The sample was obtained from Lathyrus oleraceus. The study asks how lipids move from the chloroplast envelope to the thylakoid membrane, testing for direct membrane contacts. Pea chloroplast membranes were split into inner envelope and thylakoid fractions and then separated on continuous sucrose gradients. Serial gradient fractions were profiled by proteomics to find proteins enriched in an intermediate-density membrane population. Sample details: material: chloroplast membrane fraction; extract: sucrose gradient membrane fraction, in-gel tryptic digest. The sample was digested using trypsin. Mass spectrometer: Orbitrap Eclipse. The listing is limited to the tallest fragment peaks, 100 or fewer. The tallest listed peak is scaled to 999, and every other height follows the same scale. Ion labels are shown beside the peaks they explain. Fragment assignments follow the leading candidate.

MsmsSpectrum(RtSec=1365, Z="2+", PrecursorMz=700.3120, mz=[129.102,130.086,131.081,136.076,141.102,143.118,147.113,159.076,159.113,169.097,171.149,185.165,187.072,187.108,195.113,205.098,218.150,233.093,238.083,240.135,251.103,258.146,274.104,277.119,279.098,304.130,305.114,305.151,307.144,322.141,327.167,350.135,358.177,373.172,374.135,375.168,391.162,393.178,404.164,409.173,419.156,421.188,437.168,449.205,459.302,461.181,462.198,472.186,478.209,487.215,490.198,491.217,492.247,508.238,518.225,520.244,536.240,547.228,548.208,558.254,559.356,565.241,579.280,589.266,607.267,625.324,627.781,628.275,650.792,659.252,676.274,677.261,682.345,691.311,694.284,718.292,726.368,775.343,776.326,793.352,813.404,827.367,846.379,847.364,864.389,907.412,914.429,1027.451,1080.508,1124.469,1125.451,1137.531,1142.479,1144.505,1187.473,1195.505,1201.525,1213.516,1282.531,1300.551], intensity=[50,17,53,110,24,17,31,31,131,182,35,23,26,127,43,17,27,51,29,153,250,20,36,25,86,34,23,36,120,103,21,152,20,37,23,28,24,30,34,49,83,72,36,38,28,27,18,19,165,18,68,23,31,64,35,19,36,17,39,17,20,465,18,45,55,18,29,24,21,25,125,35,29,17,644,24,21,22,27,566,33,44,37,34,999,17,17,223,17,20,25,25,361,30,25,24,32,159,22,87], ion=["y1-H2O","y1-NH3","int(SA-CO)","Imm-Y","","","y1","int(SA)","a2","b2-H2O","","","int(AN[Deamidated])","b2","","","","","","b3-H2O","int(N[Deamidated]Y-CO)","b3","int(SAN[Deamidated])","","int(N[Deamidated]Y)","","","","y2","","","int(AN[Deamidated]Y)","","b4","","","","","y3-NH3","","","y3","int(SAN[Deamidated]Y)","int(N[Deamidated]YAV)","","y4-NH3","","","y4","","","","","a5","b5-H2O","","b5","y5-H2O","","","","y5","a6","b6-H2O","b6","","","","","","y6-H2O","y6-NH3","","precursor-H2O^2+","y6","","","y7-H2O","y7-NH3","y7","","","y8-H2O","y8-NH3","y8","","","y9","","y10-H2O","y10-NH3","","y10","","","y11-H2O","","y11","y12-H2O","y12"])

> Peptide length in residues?
The peptide is 13 residues long.

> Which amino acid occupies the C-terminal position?
That is lysine (K).

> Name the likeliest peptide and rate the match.
VSAN[Deamidated]YAVESGNC[Carbamidomethyl]K (confidence 0.99)